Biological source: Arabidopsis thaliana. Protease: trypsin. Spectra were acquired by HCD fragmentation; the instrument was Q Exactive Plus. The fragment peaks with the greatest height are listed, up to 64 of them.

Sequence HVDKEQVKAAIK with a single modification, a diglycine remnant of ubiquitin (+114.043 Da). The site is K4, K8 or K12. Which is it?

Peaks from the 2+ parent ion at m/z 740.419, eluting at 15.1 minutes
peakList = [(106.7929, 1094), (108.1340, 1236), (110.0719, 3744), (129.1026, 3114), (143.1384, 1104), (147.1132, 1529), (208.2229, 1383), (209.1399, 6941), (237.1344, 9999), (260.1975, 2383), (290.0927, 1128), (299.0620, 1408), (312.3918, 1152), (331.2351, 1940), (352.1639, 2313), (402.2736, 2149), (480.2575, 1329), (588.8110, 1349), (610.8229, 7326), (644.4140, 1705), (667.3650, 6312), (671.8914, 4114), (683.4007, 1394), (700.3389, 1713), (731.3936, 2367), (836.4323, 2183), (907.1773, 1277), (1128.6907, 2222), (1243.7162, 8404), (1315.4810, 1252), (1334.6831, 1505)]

The modification is placed on K8, which gives HVDKEQVK[+114.0429]AAIK. b4+ at 480.2575, y5+ at 644.4140 and b7+ at 836.4323: consistent with K8, not with K4. On the basis of y2+ at 260.1975, b10++ at 610.8229 and b11++ at 667.3650, the site that fits is K8, not K12.

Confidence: confident, 99%
Fragment assignments: b2+ 237.1344 | y10+ 1243.7162 | b10++ 610.8229 | a2+ 209.1399 | b11++ 667.3650 | y11++ 671.8914 | imm(H) 110.0719 | y1-H2O+ 129.1026 | y2+ 260.1975 | b3+ 352.1639 | y9+ 1128.6907 | b7+ 836.4323 | y4+ 402.2736 | y3+ 331.2351 | y5+ 644.4140 | y1+ 147.1132 | b4+ 480.2575